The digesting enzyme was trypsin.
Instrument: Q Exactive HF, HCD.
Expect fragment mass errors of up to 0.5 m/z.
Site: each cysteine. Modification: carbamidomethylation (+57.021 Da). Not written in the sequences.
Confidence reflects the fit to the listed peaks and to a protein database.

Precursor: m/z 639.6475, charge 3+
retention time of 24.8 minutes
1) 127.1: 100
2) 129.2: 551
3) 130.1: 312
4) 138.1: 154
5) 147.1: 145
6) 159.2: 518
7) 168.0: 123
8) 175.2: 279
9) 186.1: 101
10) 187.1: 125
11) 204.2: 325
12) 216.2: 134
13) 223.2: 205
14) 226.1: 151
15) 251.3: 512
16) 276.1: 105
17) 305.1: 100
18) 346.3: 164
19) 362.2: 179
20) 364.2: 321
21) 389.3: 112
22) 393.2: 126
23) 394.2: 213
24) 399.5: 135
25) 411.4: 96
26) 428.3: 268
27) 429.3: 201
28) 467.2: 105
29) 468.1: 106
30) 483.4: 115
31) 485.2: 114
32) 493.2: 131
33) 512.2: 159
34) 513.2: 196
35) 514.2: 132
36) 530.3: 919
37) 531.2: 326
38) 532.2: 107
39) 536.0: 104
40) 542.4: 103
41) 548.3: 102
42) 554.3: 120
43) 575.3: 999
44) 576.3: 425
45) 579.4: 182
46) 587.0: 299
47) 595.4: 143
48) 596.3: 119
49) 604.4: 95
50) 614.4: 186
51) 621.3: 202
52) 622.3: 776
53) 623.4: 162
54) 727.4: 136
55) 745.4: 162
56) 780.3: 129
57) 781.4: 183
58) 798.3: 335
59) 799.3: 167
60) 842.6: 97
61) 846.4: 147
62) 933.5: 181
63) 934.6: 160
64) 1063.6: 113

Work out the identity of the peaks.
530.3 = y6 | 129.2 = y1-H2O | 159.2 = imm W | 798.3 = b8 | 531.2 = y6 isotope | 204.2 = y2 | 364.2 = b7²⁺ | 587.0 = b11²⁺ or y12-H2O²⁺ | 621.3 = b12-H2O²⁺ | 513.2 = b5 | 614.4 = b6 | 933.5 = y10 | 362.2 = y4 | 799.3 = b8 isotope | 745.4 = y8 | 138.1 = y3²⁺ | 846.4 = y9 | 147.1 = y1 | 727.4 = b7 | 187.1 = y2-NH3 | 485.2 = a5 | 467.2 = y10²⁺ | 186.1 = y2-H2O | 305.1 = b3

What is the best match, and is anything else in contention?
CGSAHTLAWSTSKPASAGK, almost certain

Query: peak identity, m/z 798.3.
m/z: 798.3 | Ion: b8 | Description: the first 8 residues (CGSAHTLA), charge 1+

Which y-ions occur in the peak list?
y1, y2, y3, y4, y6, y8, y9 and y10.

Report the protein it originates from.
E3 ubiquitin-protein ligase HERC2 (HERC2, O95714), residues 4308 to 4326.